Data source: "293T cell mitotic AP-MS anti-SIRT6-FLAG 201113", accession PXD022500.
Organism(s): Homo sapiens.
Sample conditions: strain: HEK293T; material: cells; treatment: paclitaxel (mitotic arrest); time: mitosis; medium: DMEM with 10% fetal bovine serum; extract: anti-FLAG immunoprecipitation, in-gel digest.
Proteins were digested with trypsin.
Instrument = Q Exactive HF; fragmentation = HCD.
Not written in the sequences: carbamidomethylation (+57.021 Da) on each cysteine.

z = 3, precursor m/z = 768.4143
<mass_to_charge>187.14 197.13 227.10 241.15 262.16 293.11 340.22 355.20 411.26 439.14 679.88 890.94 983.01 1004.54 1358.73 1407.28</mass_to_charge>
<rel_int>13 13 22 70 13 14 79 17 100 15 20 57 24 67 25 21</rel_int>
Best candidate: (fo)-VLVALYEEPEKPNSALDFLK (0.40); or other (0.60)
Observed mass: 2302.221 Da
Interpreted peaks:
227.10 int. EP
241.15 b2+
293.11 int. YE
340.22 b3+
355.20 int. PEK
411.26 b4+
679.88 y12++
1004.54 y9+
1358.73 y12+